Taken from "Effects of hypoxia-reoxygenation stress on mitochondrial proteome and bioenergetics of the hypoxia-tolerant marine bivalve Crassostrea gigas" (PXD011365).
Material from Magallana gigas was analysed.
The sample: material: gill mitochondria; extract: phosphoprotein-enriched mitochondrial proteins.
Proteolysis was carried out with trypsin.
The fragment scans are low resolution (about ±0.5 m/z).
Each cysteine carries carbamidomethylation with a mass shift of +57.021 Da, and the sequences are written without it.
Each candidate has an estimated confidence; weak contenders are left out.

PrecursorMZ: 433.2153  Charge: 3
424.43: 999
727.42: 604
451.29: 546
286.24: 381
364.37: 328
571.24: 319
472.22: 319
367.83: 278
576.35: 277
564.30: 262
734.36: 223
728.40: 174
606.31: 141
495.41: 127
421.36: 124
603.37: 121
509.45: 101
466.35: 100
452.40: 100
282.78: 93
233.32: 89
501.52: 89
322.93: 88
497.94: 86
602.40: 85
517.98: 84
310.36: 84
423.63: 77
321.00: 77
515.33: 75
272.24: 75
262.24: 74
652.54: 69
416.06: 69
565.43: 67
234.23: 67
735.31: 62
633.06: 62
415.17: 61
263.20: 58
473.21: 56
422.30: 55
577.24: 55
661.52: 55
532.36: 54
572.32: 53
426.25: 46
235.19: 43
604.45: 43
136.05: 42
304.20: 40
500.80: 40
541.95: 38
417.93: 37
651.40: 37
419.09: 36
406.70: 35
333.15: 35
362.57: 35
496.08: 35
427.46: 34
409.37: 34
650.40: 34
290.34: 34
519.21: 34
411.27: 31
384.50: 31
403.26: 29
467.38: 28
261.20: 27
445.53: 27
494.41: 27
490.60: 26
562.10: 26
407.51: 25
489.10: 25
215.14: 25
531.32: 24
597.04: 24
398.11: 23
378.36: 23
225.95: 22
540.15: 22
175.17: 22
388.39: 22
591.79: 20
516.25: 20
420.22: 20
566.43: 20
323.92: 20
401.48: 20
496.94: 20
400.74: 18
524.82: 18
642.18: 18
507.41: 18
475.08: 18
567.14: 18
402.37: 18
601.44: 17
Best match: HGNYVYLFER
Chance of being right: 99%
Other contenders: -
Mods: none
Mass error: -0.8 ppm
Cleavages seen: 7 of 9
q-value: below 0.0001
Precursor neutral mass: 1296.624 Da
Peak assignments: 136.05 imm Y, 175.17 y1, 282.78 y4(2+), 286.24 b5(2+), 304.20 y2, 364.37 y5(2+), 367.83 b6(2+), 424.43 b7(2+), 451.29 y3, 452.40 y3 13C, 472.22 b4, 473.21 b4 13C, 495.41 y7(2+), 497.94 b8(2+), 564.30 y4, 565.43 y4 13C, 571.24 b5, 572.32 b5 13C, 727.42 y5, 728.40 y5 13C, 734.36 b6, 735.31 b6 13C